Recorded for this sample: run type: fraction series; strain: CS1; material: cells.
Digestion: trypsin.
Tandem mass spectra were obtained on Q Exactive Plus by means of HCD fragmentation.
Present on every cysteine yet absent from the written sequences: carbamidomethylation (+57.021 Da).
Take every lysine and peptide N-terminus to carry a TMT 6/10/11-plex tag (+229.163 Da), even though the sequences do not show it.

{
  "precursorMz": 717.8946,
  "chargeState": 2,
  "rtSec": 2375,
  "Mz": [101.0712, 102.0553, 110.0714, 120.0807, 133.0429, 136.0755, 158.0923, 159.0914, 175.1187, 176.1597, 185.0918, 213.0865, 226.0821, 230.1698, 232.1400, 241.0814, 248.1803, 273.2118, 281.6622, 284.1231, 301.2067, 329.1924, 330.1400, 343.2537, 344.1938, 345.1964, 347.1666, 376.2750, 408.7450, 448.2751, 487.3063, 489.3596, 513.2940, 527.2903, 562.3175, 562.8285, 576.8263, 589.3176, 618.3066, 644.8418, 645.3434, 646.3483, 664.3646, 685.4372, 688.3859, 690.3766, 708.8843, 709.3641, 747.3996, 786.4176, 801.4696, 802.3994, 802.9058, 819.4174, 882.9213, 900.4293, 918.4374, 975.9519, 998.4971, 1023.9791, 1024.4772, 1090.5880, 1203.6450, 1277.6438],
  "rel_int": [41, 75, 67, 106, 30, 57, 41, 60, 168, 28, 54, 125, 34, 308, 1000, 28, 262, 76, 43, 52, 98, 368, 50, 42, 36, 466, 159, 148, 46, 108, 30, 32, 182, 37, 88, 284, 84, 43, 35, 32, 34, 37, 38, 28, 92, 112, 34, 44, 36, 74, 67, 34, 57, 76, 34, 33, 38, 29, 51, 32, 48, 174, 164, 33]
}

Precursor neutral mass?
With 1.00728 as the proton mass, (m/z − 1.00728) × 2 = 1433.775 Da.

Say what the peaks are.
y(1): 175.12
y(2): 232.14
y(3): 347.17
y(7): 747.40
y(10): 1090.59
b(1): 345.20
b(3): 589.32
b(4): 688.39
b(5): 801.47
b(9): 1203.65
y(1)-NH3: 158.09
y(3)-NH3: 330.14
p-H2O++: 708.88
int PFV: 344.19
imm(F): 120.08
cleaved tag: 230.17

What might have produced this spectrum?
DPFVITSVN(+0.98)GR (99%)

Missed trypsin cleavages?
Missed sites: 0.

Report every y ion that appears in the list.
y1, y2, y3, y7 and y10.

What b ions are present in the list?
b1, b3, b4, b5 and b9.